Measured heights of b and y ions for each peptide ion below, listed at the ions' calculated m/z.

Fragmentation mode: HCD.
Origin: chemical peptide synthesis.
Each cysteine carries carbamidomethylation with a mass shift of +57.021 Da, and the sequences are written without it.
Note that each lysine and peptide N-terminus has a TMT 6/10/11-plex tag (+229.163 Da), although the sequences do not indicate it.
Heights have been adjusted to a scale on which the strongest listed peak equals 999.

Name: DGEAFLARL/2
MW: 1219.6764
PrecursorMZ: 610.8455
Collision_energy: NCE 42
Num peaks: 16
132.102 30 y1
288.203 80 y2
345.197 280 b1
359.240 110 y3
402.219 70 b2
472.324 40 y4
531.261 440 b3
545.298 100 b8²⁺
602.298 939 b4
619.393 40 y5
690.430 200 y6
749.367 999 b5
819.472 30 y7
862.451 260 b6
876.494 420 y8
933.488 130 b7

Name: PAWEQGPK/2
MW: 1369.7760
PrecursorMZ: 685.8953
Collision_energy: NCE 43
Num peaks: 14
327.223 70 b1
376.276 330 y1
398.260 999 b2
473.328 569 y2
487.269 20 y6²⁺
530.350 539 y3
584.339 300 b3
658.409 180 y4
713.382 310 b4
787.451 120 y5
841.441 140 b5
898.462 80 b6
973.530 60 y6
1044.568 30 y7

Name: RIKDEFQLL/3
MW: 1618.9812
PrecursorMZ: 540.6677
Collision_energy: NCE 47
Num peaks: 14
132.102 250 y1
193.639 89 b1²⁺
245.186 89 y2
386.271 196 b1
428.810 107 b3²⁺
486.324 999 b4²⁺
499.355 71 b2
550.845 500 b5²⁺
561.324 18 y7²⁺
624.379 268 b6²⁺
688.409 125 b7²⁺
971.640 36 b4
1100.683 18 b5
1247.751 18 b6

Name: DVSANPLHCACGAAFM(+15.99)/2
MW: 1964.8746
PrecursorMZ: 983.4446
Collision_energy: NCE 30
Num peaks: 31
166.053 250 y1
313.122 260 y2
345.197 300 b1
384.159 70 y3
444.266 110 b2
455.196 20 y4
512.217 50 y5
531.298 110 b3
532.290 300 b8²⁺
602.335 260 b4
612.306 450 b9²⁺
647.824 340 b10²⁺
672.248 60 y6
716.378 719 b5
727.840 300 b11²⁺
743.285 50 y7
756.350 509 b12²⁺
791.869 989 b13²⁺
813.430 180 b6
827.387 999 b14²⁺
900.922 320 b15²⁺
903.316 60 y8
926.514 549 b7
1040.375 100 y9
1063.573 240 b8
1223.604 60 b9
1250.511 50 y11
1294.641 50 b10
1454.672 20 b11
1582.730 20 b13
1653.767 20 b14

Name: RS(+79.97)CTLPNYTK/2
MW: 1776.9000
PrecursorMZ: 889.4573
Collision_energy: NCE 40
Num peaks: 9
376.276 679 y1
386.271 609 b1
477.323 390 y2
640.387 220 y3
754.430 130 y4
851.482 999 y5
964.567 110 y6
1065.614 50 y7
1225.645 60 y8

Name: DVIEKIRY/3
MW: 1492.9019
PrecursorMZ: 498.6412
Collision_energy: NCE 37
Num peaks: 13
182.081 61 y1
338.182 61 y2
345.197 306 b1
404.766 265 y4²⁺
451.266 41 y3
469.287 61 y5²⁺
522.329 999 b5²⁺
525.829 61 y6²⁺
557.350 224 b3
575.363 408 y7²⁺
578.871 408 b6²⁺
686.392 163 b4
937.567 41 y5

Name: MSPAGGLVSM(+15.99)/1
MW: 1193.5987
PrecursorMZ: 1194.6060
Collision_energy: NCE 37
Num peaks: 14
166.053 40 y1
253.085 60 y2
352.154 50 y3
361.211 659 b1
448.243 969 b2
465.238 70 y4
545.295 60 b3
616.333 330 b4
673.354 340 b5
730.376 999 b6
747.371 20 y8
843.460 859 b7
942.528 390 b8
1029.560 110 b9